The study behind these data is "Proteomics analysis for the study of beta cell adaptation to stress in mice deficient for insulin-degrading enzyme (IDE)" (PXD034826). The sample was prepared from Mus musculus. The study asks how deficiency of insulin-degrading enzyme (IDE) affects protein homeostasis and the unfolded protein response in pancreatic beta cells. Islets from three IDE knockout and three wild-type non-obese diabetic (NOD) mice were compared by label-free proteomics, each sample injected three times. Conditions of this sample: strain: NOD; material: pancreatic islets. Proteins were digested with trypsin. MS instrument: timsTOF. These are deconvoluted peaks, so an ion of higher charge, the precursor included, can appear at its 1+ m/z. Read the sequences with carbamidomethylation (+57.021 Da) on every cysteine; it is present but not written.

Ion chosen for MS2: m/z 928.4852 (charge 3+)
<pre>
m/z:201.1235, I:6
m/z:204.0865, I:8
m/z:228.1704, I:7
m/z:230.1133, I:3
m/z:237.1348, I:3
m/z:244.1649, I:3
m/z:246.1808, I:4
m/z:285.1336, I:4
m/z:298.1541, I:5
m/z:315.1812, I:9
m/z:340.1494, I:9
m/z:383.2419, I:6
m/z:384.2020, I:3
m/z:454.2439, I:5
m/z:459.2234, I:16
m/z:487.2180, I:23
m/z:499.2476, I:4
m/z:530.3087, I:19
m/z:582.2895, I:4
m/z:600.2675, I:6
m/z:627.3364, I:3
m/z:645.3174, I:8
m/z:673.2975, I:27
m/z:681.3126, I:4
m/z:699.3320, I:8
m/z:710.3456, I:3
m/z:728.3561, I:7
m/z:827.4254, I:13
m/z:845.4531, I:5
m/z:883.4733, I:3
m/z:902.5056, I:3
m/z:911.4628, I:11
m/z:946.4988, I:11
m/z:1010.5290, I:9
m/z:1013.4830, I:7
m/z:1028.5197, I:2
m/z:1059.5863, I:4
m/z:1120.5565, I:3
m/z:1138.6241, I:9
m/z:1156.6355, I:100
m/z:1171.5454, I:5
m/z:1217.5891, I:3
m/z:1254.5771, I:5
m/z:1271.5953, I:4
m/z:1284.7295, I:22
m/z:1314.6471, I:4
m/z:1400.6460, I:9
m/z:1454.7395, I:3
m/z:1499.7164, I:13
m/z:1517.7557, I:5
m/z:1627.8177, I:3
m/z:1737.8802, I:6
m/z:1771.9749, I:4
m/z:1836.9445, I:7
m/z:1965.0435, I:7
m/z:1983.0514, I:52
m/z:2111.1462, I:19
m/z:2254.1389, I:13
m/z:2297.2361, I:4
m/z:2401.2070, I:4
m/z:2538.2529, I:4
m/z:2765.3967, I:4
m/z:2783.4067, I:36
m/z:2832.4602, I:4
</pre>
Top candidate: (-17.03)-QIDFWKPDSATQVKPLTTVDFHVK (0.99)
Monoisotopic mass: 2782.4330 Da
Mass error: +0.3 ppm
Protein: Carboxypeptidase B (Cpb1, B2RS76)
Protein positions: 47-70
Measured neutral mass: 2782.434 Da
Residues whose order the peaks leave open: Q1-D3, P7-A10, T11-Q12, T18-D20, V23-K24
Identified fragments: {"y2": 246.1808, "y3": 383.2419, "y4": 530.3087, "y7": 845.4531, "y8": 946.4988, "y9": 1059.5863, "y10": 1156.6355, "y11": 1284.7295, "y18": 1983.0514, "y19": 2111.1462, "y20": 2297.2361, "b3": 340.1494, "b4": 487.2180, "b5": 673.2975, "b10": 1171.5454, "b12": 1400.6460, "b13": 1499.7164, "b14": 1627.8177, "b20": 2254.1389, "b21": 2401.2070, "b22": 2538.2529, "y2-18": 228.1704, "y10-18": 1138.6241, "y18-18": 1965.0435, "b11-18": 1254.5771, "a4": 459.2234, "TV internal": 201.1235, "TQ internal": 230.1133, "HV internal": 237.1348, "FH internal": 285.1336, "WK internal": 315.1812, "FHV internal": 384.2020, "PLTTVD internal": 627.3364}